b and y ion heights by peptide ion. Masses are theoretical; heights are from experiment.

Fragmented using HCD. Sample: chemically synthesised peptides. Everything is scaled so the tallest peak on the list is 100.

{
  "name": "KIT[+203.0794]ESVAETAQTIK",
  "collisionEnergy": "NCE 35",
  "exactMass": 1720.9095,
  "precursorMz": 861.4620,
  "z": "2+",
  "moz": [147.113, 242.186, 260.197, 361.245, 489.303, 560.340, 661.388, 790.430, 861.468, 960.536, 1047.568, 1176.611],
  "height": [22, 22, 16, 28, 22, 28, 41, 33, 100, 36, 62, 33],
  "ion": ["y1", "b2", "y2", "y3", "y4", "y5", "y6", "y7", "y8", "y9", "y10", "y11"]
}

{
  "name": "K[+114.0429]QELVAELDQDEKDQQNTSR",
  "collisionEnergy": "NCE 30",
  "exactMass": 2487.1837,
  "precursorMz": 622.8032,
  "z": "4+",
  "moz": [175.119, 262.151, 307.169, 356.703, 363.199, 371.204, 392.222, 450.208, 456.743, 477.242, 488.744, 500.246, 526.245, 553.265, 605.300, 610.779, 613.330, 674.808, 712.399, 732.321, 783.436, 788.864, 848.386, 853.385, 888.903, 912.479, 938.438, 942.453, 976.481, 1025.563, 1105.523, 1220.550],
  "height": [2, 4, 2, 4, 7, 5, 4, 2, 7, 16, 6, 9, 3, 15, 10, 29, 34, 31, 37, 100, 26, 46, 14, 21, 31, 43, 4, 2, 6, 3, 2, 2],
  "ion": ["y1", "y2", "b4^2+", "b5^2+", "y3", "b2", "b6^2+", "y11^3+", "b7^2+", "y4", "y8^2+", "b3", "y13^3+", "y9^2+", "y5", "y10^2+", "b4", "y11^2+", "b5", "y12^2+", "b6", "y13^2+", "y7", "y14^2+", "y15^2+", "b7", "y16^2+", "b15^2+", "y8", "b8", "y9", "y10"]
}

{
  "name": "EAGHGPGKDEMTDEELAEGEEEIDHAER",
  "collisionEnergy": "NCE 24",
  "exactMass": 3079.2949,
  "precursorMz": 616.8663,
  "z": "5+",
  "moz": [175.119, 201.087, 258.108, 304.162, 314.146, 370.688, 375.199, 395.167, 435.209, 438.525, 452.189, 462.204, 485.533, 499.731, 499.899, 512.258, 528.547, 555.238, 564.252, 592.763, 605.761, 606.263, 627.284, 657.284, 663.275, 692.802, 727.796, 740.369, 749.344, 792.318, 813.866, 848.860, 869.411, 884.378, 978.428, 998.454, 1184.518],
  "height": [3, 13, 2, 2, 2, 4, 5, 2, 5, 3, 2, 8, 2, 12, 5, 6, 4, 4, 9, 100, 2, 2, 10, 75, 10, 82, 18, 6, 16, 82, 3, 27, 4, 8, 1, 3, 1],
  "ion": ["y1", "b2", "b3", "y2", "y5^2+", "y6^2+", "y3", "b4", "y7^2+", "y11^3+", "b5", "y12^3+", "b14^3+", "y8^2+", "y13^3+", "y4", "b15^3+", "b11^2+", "y9^2+", "y10^2+", "b12^2+", "b7", "y5", "y11^2+", "b13^2+", "y12^2+", "b14^2+", "y6", "y13^2+", "b15^2+", "y14^2+", "b16^2+", "y7", "b17^2+", "b10", "y8", "y10"]
}

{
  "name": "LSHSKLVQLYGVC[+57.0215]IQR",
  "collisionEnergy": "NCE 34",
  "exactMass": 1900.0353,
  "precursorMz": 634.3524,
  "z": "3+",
  "moz": [175.119, 201.123, 277.158, 288.650, 303.178, 333.700, 338.182, 383.235, 416.262, 447.264, 448.226, 503.806, 553.309, 576.292, 618.332, 666.393, 675.361, 732.382, 765.462, 782.437, 850.967, 893.520, 895.445, 1006.604, 1008.530, 1136.588, 1235.656, 1348.741],
  "height": [15, 5, 2, 3, 8, 2, 9, 3, 12, 4, 2, 2, 7, 38, 1, 8, 16, 100, 7, 2, 2, 7, 67, 4, 24, 6, 2, 2],
  "ion": ["y1", "b2", "b5^2+", "y4^2+", "y2", "b6^2+", "b3", "b7^2+", "y3", "b8^2+", "y7^2+", "b9^2+", "b5", "y4", "y10^2+", "b6", "y5", "y6", "b7", "y13^2+", "y14^2+", "b8", "y7", "b9", "y8", "y9", "y10", "y11"]
}

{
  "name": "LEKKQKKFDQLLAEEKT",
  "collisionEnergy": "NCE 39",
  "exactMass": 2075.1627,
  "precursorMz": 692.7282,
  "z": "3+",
  "moz": [120.066, 243.134, 248.160, 371.229, 377.203, 499.324, 506.246, 515.824, 573.338, 577.283, 627.382, 637.367, 690.367, 693.909, 750.451, 755.477, 785.969, 850.491, 883.572, 1030.641, 1145.668, 1273.726],
  "height": [26, 48, 100, 9, 26, 22, 13, 13, 30, 26, 35, 30, 22, 39, 9, 13, 17, 9, 9, 9, 9, 9],
  "ion": ["y1", "b2", "y2", "b3", "y3", "b4", "y4", "b8^2+", "b9^2+", "y5", "b5", "b10^2+", "y6", "b11^2+", "b12^2+", "b6", "b13^2+", "b14^2+", "b7", "b8", "b9", "b10"]
}

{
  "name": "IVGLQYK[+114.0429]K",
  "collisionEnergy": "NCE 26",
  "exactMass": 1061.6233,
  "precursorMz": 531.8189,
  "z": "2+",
  "moz": [147.113, 213.160, 270.181, 389.251, 425.743, 475.277, 552.314, 680.373, 793.457, 850.478, 949.547],
  "height": [38, 30, 14, 13, 9, 21, 12, 18, 8, 100, 12],
  "ion": ["y1", "b2", "b3", "y2", "y6^2+", "y7^2+", "y3", "y4", "y5", "y6", "y7"]
}

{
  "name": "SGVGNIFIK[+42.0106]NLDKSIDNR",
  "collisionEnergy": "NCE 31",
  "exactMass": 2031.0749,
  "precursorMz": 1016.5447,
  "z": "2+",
  "moz": [175.119, 244.129, 289.162, 301.151, 404.189, 415.194, 517.273, 528.278, 604.305, 622.833, 675.346, 679.375, 732.400, 752.910, 788.430, 809.452, 847.427, 866.473, 894.984, 944.518, 958.536, 960.511, 1074.554, 1185.663, 1244.659, 1300.690, 1357.743, 1428.785, 1504.812, 1617.896, 1743.928],
  "height": [12, 8, 100, 7, 16, 21, 4, 30, 36, 4, 14, 9, 58, 24, 8, 15, 32, 11, 31, 9, 4, 17, 59, 4, 88, 3, 59, 3, 89, 8, 10],
  "ion": ["y1", "b3", "y2", "b4", "y3", "b5", "y4", "b6", "y5", "y10^2+", "b7", "y11^2+", "y6", "y12^2+", "b8", "y13^2+", "y7", "y14^2+", "y15^2+", "y16^2+", "b9", "y8", "y9", "b11", "y10", "b12", "y11", "b13", "y12", "y13", "b16"]
}